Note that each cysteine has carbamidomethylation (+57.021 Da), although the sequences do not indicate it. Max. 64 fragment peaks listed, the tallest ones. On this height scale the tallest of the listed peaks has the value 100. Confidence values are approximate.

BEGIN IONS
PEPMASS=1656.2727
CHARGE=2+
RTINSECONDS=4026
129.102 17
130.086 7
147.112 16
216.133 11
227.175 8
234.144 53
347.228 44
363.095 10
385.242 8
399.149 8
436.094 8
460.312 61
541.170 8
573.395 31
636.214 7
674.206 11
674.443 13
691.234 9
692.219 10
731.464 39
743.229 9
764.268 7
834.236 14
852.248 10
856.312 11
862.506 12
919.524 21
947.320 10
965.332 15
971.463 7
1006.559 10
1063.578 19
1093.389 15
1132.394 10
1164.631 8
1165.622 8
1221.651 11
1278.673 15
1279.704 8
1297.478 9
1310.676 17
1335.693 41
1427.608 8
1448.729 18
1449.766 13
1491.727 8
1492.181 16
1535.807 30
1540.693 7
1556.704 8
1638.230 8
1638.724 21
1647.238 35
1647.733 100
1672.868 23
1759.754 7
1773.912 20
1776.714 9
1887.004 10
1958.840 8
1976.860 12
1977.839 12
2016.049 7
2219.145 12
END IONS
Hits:
1. EAESCDCLQGFQLTHSLGGGTGSGMGTLLLSK 50%
2. EAESCDCLQGFQLTHSLGGGTGSGMGTLLISK 50%
The I/L forms fit the peaks equally well.
Matched peaks for the first candidate: 147.112 [y1], 234.144 [y2], 347.228 [y3], 460.312 [y4], 573.395 [y5], 674.443 [y6], 731.464 [y7], 862.506 [y8], 919.524 [y9], 1006.559 [y10], 1063.578 [y11], 1164.631 [y12], 1221.651 [y13], 1278.673 [y14], 1335.693 [y15], 1535.807 [y17], 1672.868 [y18], 1773.912 [y19], 1887.004 [y20], 2219.145 [y23], 692.219 [b6], 852.248 [b7], 965.332 [b8], 1093.389 [b9], 1297.478 [b11], 1776.714 [b15], 1976.860 [b17], 129.102 [y1-H2O], 130.086 [y1-NH3], 216.133 [y2-H2O], 399.149 [b4-H2O], 674.206 [b6-H2O], 834.236 [b7-H2O], 947.320 [b8-H2O], 1132.394 [b10-H2O], 1958.840 [b17-H2O], 227.175 [int(LL)], 363.095 [int(SCD)], 385.242 [int(GTLL)], 436.094 [int(CDC)]

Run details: The sample was sourced from Homo sapiens. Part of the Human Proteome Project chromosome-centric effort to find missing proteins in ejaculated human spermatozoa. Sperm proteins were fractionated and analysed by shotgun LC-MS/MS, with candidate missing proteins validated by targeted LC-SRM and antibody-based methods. The sample: material: ejaculated spermatozoa. Enzyme: trypsin. The fragments were produced by HCD.